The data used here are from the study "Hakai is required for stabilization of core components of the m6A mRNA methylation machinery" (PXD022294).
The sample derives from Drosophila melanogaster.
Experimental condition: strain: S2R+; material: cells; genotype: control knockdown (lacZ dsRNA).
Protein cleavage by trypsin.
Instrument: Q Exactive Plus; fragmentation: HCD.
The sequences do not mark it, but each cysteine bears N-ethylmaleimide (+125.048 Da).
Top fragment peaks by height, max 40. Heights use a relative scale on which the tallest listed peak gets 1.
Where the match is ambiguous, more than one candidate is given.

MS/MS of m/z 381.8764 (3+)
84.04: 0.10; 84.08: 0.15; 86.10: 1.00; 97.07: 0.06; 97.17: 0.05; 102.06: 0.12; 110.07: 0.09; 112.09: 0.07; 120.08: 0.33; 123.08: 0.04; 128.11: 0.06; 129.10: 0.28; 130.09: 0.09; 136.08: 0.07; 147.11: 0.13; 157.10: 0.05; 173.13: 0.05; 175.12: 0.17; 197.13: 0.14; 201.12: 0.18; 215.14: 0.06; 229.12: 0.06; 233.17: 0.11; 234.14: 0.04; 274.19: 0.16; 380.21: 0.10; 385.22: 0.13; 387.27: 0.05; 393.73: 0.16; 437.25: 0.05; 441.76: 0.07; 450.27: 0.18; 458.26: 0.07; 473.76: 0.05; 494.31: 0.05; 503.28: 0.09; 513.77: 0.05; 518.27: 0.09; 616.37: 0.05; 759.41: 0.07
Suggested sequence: VEGVLQHFSK
Confidence: 0.99
Lower-ranked matches: none
Molecular formula: C52H82N14O15 | Monoisotopic mass: 1142.6084 Da | Precursor mass error: -0.9 ppm | Share of listed intensity explained: 61% | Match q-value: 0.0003 | Protein match: Integrator complex subunit 7 (defl, Q9VT41) | Position in protein: 874-883 | Taxon: Drosophila melanogaster | Measured neutral mass: 1142.607 Da | Stretches of unproven order: V1-E2, G3-V4, L5-Q6, H7-F8
Matched peaks: 84.04 E-H2O immonium, 84.08 K-NH3 immonium, 86.10 L/I immonium, 102.06 E immonium, 110.07 H immonium, 120.08 F immonium, 129.10 y1-H2O, 130.09 y1-NH3, 147.11 y1, 157.10 int GV, 201.12 a2, 229.12 b2, 234.14 y2, 380.21 y6++, 458.26 y8++, 513.77 y9-H2O++, 518.27 y4, 759.41 y6